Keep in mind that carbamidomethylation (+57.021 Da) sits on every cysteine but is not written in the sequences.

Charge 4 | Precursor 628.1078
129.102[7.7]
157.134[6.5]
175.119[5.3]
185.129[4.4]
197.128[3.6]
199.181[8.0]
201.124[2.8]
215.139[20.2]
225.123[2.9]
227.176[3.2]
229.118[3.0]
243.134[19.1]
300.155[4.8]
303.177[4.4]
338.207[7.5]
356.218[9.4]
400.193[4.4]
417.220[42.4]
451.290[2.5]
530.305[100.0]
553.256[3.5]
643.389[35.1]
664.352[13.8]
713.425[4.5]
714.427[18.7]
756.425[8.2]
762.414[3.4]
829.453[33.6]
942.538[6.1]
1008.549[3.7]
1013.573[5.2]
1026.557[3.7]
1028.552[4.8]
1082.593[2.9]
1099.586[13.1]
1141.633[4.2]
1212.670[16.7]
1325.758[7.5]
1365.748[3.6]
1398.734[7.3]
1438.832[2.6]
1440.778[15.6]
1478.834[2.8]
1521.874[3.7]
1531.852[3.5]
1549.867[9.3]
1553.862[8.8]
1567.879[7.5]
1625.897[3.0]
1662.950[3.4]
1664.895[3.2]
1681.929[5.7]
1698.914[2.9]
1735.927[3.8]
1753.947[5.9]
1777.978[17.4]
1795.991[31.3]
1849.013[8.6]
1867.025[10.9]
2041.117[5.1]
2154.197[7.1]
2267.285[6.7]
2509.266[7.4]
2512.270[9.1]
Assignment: ELIIGDRQTGKTALAIDAIINQR, 99%
Modifications: none; Monoisotopic mass: 2508.4024 Da; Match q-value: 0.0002; Protein's organism: Escherichia coli; Observed mass: 2508.402 Da
Ions assigned: 530.305 (y4) | 417.220 (y3) | 643.389 (y5) | 829.453 (y7) | 1795.991 (b17) | 215.139 (a2) | 243.134 (b2) | 714.427 (y6) | 1777.978 (b17-18) | 1867.025 (b18) | 356.218 (b3) | 1549.867 (b15-18) | 1849.013 (b18-18) | 756.425 (y21^3+) | 199.181 (internal LI-28) | 338.207 (b3-18) | 1567.879 (b15) | 2154.197 (y20) | 2267.285 (y21) | 157.134 (internal AL-28) | 942.538 (y8) | 175.119 (y1) | 1013.573 (y9) | 2041.117 (y19) | 300.155 (internal AID) | 303.177 (y2) | 400.193 (y3-17) | 185.129 (internal AL) | 1008.549 (b9-18) | 1026.557 (b9) | 1365.748 (b13-18) | 1662.950 (b16-18) | 227.176 (internal LI) | 229.118 (internal ID) | 225.123 (b2-18) | 1478.834 (b14-18) | 201.124 (internal ID-28) | 451.290 (b4-18)

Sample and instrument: The material is from Escherichia coli. Experimental condition: strain: chi1488 (minicell-producing); material: minicells (cell poles); extract: anti-GFP pull-down of MS2-GFP-bound RNA, on-bead tryptic digest. Cleavage enzyme: trypsin. Spectrometer: Q Exactive Plus. Processing: isotope clusters collapsed and converted to charge 1; other peaks left as measured.